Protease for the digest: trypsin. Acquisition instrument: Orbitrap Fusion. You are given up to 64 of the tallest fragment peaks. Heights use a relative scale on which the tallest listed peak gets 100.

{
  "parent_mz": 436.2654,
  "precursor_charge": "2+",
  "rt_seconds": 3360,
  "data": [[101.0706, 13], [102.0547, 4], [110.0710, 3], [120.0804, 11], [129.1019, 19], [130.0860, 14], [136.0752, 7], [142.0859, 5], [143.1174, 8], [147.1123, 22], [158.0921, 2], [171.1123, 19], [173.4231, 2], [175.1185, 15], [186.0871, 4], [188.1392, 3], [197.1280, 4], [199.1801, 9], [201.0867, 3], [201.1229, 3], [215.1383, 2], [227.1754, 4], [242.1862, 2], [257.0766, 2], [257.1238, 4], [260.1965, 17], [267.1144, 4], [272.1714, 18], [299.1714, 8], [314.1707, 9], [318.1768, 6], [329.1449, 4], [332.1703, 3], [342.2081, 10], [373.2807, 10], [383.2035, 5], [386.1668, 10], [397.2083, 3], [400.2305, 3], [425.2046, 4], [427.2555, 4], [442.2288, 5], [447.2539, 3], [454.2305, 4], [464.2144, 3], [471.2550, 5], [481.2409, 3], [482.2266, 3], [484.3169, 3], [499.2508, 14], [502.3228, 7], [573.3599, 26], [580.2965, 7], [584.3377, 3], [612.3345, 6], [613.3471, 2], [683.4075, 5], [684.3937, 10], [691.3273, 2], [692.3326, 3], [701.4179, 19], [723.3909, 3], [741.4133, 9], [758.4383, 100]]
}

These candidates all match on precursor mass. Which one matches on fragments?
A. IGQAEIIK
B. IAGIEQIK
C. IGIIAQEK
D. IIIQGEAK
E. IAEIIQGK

IGQAEIIK, labeled A.

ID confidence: 99%
Peak identities:
758.44	y7+
573.36	y5+
147.11	y1+
129.10	y1-H2O+
171.11	b2+
701.42	y6+
260.20	y2+
130.09	y1-NH3+
499.25	b5+
101.07	Imm-Q
373.28	y3+
684.39	y6-NH3+
342.21	y6-H2O++
386.17	int. GQAE
314.17	int. AEI
199.18	int. II-CO
741.41	y7-NH3+
143.12	a2+
299.17	b3+
502.32	y4+
612.33	b6+
683.41	y6-H2O+
471.26	a5+
442.23	int. QAEI
186.09	int. GQ
102.05	Imm-E
227.18	int. II
329.14	int. QAE
257.12	int. GQA
427.26	prec-H2O++
482.23	b5-NH3+
484.32	y4-H2O+
201.09	int. AE
481.24	b5-H2O+
584.34	a6+
242.19	y2-H2O+
158.09	int. GQ-CO